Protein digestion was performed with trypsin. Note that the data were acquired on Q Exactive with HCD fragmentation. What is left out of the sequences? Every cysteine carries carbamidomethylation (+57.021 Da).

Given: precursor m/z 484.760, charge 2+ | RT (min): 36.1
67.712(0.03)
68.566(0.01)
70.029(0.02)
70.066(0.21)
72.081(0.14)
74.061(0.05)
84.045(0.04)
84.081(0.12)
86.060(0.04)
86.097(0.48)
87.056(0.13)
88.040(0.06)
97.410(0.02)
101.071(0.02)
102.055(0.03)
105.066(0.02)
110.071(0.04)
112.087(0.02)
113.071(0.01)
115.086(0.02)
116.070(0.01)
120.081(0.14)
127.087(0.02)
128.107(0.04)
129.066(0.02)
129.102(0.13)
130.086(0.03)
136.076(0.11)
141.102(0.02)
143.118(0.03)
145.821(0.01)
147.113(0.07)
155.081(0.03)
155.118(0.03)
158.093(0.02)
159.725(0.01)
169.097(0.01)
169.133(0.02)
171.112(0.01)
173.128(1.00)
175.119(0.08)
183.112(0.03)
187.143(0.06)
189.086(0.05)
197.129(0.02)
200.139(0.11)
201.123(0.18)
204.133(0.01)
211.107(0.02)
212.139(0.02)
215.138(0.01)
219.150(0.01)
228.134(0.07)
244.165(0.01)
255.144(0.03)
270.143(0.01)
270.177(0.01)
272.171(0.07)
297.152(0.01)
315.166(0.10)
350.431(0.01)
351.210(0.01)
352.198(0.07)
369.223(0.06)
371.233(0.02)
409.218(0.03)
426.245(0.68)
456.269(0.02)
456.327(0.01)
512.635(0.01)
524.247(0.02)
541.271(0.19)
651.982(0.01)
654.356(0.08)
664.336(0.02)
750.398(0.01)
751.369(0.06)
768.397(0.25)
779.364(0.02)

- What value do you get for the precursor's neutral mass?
  Using (m/z − 1.00728) × 2, the mass is 967.505 Da.

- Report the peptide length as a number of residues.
  It contains 9 residues.

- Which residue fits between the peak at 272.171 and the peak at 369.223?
  Between the peaks lies a gap of 97.052, matching proline (P), for which the residue mass is 97.053.

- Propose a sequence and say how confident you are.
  {"SINLDGPPR": "99%"}

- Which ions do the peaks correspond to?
  175.119: y_1 | 272.171: y_2 | 369.223: y_3 | 426.245: y_4 | 541.271: y_5 | 654.356: y_6 | 768.397: y_7 | 201.123: b_2 | 315.166: b_3 | 158.093: y_1-NH3 | 255.144: y_2-NH3 | 351.210: y_3-H2O | 352.198: y_3-NH3 | 409.218: y_4-NH3 | 524.247: y_5-NH3 | 751.369: y_7-NH3 | 183.112: b_2-H2O | 297.152: b_3-H2O | 173.128: a_2 | 127.087: internal GP-CO | 155.081: internal GP | 200.139: internal IN-CO | 228.134: internal IN | 70.066: imm(P) | 86.097: imm(L/I) | 87.056: imm(N) | 88.040: imm(D) | 112.087: imm(R-NH3)